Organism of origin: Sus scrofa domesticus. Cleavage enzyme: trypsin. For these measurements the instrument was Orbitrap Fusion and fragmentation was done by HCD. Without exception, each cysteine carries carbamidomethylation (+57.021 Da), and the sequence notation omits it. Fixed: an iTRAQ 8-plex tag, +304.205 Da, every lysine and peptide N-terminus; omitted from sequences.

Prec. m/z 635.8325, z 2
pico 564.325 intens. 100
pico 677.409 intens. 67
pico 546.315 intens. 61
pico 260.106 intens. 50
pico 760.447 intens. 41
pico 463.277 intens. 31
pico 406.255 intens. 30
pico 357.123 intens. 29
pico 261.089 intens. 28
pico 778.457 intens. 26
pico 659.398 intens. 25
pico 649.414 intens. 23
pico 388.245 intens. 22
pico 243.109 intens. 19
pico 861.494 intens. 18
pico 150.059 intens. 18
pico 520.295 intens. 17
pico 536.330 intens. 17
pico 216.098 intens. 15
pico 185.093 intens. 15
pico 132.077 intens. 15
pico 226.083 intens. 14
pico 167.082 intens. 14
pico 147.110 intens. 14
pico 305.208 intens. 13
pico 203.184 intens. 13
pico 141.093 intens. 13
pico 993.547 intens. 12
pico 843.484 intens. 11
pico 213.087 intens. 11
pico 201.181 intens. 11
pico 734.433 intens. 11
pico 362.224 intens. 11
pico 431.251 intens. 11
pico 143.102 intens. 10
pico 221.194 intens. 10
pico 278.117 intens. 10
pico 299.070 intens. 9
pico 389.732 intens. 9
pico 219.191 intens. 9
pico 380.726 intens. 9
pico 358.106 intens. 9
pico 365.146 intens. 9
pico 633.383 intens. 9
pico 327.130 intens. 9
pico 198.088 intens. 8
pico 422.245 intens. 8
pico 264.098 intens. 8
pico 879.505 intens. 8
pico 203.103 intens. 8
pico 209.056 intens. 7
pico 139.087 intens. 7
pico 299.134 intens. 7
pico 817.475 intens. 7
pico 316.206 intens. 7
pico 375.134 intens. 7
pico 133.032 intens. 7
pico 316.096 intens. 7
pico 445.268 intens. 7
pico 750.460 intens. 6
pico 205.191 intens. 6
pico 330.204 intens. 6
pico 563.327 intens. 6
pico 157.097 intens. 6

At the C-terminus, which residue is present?
M = methionine.

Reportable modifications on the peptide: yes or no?
No, none.

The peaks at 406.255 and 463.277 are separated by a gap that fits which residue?
A residue mass of 57.021, that of glycine (G), matches the observed gap of 57.022.

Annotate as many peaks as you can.
m/z 150.06: y(1) +M
m/z 278.12: y(2) +Q
m/z 406.26: b(1) +T
m/z 463.28: b(2) +G
m/z 564.33: b(3) +T
m/z 677.41: b(4) +L
m/z 778.46: b(5) +T
m/z 879.51: b(6) +T
m/z 993.55: b(7) +N
m/z 260.11: y(2)-H2O
m/z 261.09: y(2)-NH3
m/z 375.13: y(3)-NH3
m/z 445.27: b(2)-H2O
m/z 546.32: b(3)-H2O
m/z 659.40: b(4)-H2O
m/z 760.45: b(5)-H2O
m/z 861.49: b(6)-H2O
m/z 536.33: a(3)
m/z 649.41: a(4)
m/z 750.46: a(5)
m/z 185.09: TT-H2O internal
m/z 198.09: TN-H2O internal
m/z 203.10: TT internal
m/z 216.10: TN internal
m/z 243.11: NQ internal

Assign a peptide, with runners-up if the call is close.
TGTLTTNQM
How sure: 0.99

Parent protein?
Sarcoplasmic/endoplasmic reticulum calcium ATPase 2 (ATP2A2, P11607), residues 353 to 361 (other genes whose proteins hold it: 13).

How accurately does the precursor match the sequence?
The calculated m/z is 635.8344, so the error is -2.9 ppm.

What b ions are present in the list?
b1, b2, b3, b4, b5, b6 and b7.